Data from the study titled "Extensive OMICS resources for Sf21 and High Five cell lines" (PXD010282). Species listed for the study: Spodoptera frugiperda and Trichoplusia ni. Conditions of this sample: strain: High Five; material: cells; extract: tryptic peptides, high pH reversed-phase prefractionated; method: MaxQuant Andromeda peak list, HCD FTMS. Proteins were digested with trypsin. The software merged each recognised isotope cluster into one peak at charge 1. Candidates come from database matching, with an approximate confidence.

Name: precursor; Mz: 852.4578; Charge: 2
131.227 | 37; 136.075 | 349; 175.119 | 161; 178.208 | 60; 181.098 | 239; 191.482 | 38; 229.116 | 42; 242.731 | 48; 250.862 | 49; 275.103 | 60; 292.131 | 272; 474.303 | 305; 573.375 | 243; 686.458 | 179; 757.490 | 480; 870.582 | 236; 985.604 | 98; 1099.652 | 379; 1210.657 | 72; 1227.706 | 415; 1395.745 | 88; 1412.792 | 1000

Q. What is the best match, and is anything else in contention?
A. YQGQQNDIALVSLVR
Est. probability: 0.99

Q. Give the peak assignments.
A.
- imm(Y), 136.075
- y1+, 175.119
- b2-NH3+, 275.103
- b2+, 292.131
- y4+, 474.303
- y5+, 573.375
- y6+, 686.458
- y7+, 757.490
- y8+, 870.582
- y9+, 985.604
- y10+, 1099.652
- y11+, 1227.706
- y13-NH3+, 1395.745
- y13+, 1412.792